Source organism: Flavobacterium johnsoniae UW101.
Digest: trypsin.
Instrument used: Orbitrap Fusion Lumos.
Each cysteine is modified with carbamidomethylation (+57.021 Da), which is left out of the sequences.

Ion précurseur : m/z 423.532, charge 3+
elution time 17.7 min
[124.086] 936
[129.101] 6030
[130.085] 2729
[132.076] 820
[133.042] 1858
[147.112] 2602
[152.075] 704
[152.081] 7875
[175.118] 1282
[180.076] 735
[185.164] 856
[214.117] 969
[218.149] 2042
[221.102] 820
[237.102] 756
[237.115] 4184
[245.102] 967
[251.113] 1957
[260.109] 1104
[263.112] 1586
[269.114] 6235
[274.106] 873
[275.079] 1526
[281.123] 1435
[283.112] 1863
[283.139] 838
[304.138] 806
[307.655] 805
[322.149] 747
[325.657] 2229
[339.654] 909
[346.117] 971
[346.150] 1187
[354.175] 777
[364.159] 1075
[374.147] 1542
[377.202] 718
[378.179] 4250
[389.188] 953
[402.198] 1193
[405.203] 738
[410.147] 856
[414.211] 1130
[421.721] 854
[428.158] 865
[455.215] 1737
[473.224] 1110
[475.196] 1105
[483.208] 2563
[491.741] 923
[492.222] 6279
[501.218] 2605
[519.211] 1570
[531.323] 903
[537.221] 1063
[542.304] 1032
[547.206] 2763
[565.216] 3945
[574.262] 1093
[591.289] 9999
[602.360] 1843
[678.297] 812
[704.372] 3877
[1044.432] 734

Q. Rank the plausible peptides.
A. (+42.01)-HTM(+15.99)HIVNCAK
How sure: 85%
Could also be: anything else, 15%

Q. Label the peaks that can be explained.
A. 591.289 y_5 | 152.081 a_1 | 492.222 y_4 | 129.101 y_1-H2O | 378.179 y_3 | 565.216 b_4 | 704.372 y_6 | 547.206 b_4-H2O | 130.085 y_1-NH3 | 501.218 b_4-CH4SO | 147.112 y_1 | 218.149 y_2 | 283.112 b_4 2+ | 133.042 immonium C(cam) | 263.112 b_2-H2O | 374.147 internal VNC | 275.079 internal NC | 281.123 b_2 | 402.198 p-CH4SO 3+ | 475.196 y_4-NH3 | 574.262 y_5-NH3 | 364.159 b_3-CH4SO | 537.221 a_4 | 346.117 internal NCA | 214.117 internal VN | 389.188 b_6 2+ | 339.654 b_5 2+ | 274.106 b_4-H2O 2+ | 428.158 b_3 | 410.147 b_3-H2O | 678.297 b_5 | 180.076 b_1

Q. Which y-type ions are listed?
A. y1, y2, y3, y4, y5 and y6.